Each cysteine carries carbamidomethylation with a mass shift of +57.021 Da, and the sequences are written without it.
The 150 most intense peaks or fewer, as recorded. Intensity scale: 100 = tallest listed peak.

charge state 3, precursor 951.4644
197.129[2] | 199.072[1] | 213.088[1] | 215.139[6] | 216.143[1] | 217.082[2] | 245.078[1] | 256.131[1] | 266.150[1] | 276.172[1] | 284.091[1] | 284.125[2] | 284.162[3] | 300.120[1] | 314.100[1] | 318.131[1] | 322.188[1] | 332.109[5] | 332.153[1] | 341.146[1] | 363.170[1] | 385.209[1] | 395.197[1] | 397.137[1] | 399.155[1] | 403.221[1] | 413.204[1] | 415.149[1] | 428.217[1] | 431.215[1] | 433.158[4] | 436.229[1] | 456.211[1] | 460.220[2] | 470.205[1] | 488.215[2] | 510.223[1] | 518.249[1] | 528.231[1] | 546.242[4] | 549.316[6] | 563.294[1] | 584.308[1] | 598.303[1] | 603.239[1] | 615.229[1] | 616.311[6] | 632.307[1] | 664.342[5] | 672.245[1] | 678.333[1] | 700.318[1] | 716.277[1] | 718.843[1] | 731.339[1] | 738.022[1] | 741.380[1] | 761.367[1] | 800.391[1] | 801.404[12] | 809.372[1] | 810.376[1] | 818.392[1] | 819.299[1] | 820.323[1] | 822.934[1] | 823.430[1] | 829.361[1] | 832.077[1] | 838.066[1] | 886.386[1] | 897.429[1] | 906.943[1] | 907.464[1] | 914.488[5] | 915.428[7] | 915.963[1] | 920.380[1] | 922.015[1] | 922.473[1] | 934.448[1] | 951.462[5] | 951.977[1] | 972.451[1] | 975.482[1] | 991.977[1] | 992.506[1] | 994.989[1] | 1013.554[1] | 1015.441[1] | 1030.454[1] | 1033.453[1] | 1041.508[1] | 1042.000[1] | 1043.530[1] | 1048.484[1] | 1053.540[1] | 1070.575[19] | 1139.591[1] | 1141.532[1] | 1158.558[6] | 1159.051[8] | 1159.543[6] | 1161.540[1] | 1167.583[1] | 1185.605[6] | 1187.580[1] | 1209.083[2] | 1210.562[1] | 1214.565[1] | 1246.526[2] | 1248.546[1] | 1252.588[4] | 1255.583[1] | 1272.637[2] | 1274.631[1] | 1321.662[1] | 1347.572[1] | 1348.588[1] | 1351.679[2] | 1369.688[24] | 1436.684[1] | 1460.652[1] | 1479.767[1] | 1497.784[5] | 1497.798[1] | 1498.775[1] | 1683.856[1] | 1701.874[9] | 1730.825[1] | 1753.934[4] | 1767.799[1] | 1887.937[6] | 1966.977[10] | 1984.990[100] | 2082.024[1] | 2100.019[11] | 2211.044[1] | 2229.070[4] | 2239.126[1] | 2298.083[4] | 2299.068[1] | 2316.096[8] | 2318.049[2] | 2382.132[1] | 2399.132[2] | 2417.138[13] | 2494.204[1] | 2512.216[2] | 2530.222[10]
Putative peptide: NHALYNASKMAVQGFVKAFATDFGDK with a sodium ion in place of a proton (+21.982 Da) (unlocalised), speculative
Observed mass: 2851.371 Da
Peaks accounted for: 284.125 = y_2, 341.146 = y_3, 436.229 = b_4, 470.205 = y_4-H2O, 488.215 = y_4, 603.239 = y_5, 951.462 = p(3+), 1209.083 = y_22(2+), 1369.688 = y_25(2+), 2399.132 = y_22-H2O, 2417.138 = y_22, 2494.204 = b_23-H2O, 2512.216 = b_23, 2530.222 = y_23

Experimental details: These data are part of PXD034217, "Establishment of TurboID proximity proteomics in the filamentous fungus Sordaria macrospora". In terms of species, the sample is from Sordaria macrospora. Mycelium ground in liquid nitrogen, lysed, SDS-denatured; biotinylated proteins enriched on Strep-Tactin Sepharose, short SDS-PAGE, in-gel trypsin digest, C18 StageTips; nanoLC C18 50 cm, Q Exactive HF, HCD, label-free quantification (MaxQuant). Sample conditions: material: mycelium; medium: Sordaria Westergaard's medium with 50 nM biotin and 40 mg/L arginine; time: 4 days growth; treatment: biotin boost 10 µM, 30 min; extract: biotin affinity purification (Strep-Tactin). The proteins had been digested by trypsin. Note that the instrument was Q Exactive HF. The peak lists were processed by MaxQuant, which moves fragments of known charge to their 1+ m/z.